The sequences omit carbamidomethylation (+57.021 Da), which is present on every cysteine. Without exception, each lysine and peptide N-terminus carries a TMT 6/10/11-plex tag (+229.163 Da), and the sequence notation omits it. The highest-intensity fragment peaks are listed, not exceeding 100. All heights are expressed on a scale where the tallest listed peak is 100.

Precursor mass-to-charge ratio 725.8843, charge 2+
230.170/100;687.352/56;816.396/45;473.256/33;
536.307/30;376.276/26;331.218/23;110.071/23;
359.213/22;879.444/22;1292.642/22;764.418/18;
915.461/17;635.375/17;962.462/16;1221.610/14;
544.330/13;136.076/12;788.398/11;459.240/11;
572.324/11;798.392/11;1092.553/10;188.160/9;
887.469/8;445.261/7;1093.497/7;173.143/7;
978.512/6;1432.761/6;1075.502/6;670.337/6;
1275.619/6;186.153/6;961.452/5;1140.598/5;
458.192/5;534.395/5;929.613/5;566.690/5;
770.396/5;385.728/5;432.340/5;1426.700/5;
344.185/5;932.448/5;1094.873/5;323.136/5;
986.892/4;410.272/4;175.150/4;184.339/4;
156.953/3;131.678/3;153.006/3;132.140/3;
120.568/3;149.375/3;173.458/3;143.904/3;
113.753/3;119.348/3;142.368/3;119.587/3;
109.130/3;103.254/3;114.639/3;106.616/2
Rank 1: ENVDEVCK (prob. 99%)
PTMs: only the fixed ones
Molecular formula: C55[13C]8H105N13[15N]2O21S
Explained intensity: 63%
Backbone bonds with an ion: 7 of 7
Source protein: Transcription regulator protein BACH1 (BACH1, O14867)
Organism: Homo sapiens
Matched peaks:
* 230.170 = whole tag
* 331.218 = a1+
* 359.213 = b1+
* 376.276 = y1+
* 445.261 = a2+
* 458.192 = internal NVDE
* 473.256 = b2+
* 536.307 = y2+
* 544.330 = a3+
* 572.324 = b3+
* 635.375 = y3+
* 687.352 = b4+
* 764.418 = y4+
* 788.398 = a5+
* 816.396 = b5+
* 879.444 = y5+
* 887.469 = a6+
* 915.461 = b6+
* 978.512 = y6+
* 1075.502 = b7+
* 1092.553 = y7+

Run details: The sample analysed here came from Homo sapiens. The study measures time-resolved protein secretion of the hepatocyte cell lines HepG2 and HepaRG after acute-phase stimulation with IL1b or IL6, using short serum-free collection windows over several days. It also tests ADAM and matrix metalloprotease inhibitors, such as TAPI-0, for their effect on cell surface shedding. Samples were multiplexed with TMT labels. Experimental condition: material: secretome (cell culture supernatant). Enzyme: trypsin. The instrument was Q Exactive.